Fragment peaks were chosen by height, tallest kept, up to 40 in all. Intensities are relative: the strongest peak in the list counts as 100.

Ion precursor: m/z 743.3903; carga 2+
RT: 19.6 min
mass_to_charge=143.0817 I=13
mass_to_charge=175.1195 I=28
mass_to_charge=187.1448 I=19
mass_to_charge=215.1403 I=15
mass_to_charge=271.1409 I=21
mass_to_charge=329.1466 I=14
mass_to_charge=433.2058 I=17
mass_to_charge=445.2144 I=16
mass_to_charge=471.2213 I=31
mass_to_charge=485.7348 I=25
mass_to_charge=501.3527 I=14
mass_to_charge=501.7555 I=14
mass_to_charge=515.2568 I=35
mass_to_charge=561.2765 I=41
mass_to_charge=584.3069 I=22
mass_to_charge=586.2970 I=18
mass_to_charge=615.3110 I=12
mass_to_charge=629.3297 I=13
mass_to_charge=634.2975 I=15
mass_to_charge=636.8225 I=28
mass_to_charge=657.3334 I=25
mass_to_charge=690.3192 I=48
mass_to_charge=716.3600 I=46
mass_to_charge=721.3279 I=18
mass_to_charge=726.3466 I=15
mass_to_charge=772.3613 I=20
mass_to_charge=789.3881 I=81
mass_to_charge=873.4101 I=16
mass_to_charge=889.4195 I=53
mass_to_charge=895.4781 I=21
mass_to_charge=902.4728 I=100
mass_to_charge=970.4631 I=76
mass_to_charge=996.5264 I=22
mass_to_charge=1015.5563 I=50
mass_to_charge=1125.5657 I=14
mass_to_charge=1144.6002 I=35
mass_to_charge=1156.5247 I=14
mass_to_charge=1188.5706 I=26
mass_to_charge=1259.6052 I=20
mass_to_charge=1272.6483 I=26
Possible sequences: {"AAAGAEIIVEGNGASR": "confident, 99%"}
Mods: none
Calculated monoisotopic mass: 1484.7583 Da
Error: +5.2 ppm
Intensity explained: 47%
Cleavages seen: 10 of 15
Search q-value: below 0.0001
Taxon: Nitratidesulfovibrio vulgaris
Precursor neutral mass: 1484.766 Da
Peak identities:
* 902.47 = y9
* 789.39 = y8
* 1015.56 = y10
* 690.32 = y7
* 561.28 = y6
* 1144.60 = y11
* 471.22 = b6
* 175.12 = y1
* 1272.65 = y13
* 584.31 = b7
* 271.14 = b4
* 772.36 = y8-NH3
* 329.15 = int(AGAE)
* 143.08 = b2
Probable co-eluting peptide: GRFTGDSPALADAPTDAAPERN, charge 3, m/z 743.69; its peaks: y4 515.26, y5 586.30, b6 634.30, y6 657.33, b7 721.33, y8 873.41, b9 889.42, y9 970.46, y11 1156.52, b12 1188.57, b13 1259.61

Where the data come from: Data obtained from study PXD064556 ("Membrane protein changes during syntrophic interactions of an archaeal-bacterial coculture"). Species listed for the study: Nitratidesulfovibrio vulgaris str. Hildenborough and Methanococcus maripaludis S2. Sample details: material: whole cells; medium: CCMA medium, anaerobic, 37 °C; time: stationary phase. Proteolysis was carried out with trypsin. The mass spectrometer used was Orbitrap Exploris 480, with HCD as the fragmentation method.